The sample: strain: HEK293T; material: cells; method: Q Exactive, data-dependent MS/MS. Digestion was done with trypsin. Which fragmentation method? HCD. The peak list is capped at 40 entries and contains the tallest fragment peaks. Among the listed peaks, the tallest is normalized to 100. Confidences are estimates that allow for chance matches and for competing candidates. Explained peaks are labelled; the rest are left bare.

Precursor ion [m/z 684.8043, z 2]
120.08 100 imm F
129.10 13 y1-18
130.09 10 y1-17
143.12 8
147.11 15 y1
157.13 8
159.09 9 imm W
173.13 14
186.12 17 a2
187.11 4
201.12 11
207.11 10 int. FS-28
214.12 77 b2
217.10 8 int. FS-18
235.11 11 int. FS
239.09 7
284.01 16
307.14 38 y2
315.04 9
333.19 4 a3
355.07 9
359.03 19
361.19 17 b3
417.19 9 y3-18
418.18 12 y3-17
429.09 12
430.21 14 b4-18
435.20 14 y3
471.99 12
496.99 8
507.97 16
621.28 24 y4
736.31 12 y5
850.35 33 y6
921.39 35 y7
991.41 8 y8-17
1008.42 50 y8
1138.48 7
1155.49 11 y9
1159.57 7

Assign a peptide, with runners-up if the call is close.
[+43.0058]-GLFSANDWQC[+57.0215]K
Match confidence: 0.99

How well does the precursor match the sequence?
Theoretical m/z 684.8037; mass error +0.9 ppm.

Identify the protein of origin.
Zinc finger Ran-binding domain-containing protein 2 (ZRANB2, O95218), residues 62 to 72.

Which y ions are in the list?
y1, y2, y3, y4, y5, y6, y7, y8 and y9.

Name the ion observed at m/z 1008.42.
The signal at m/z 1008.42 is annotated y8: the last 8 residues (SANDWQCK), charge 1+.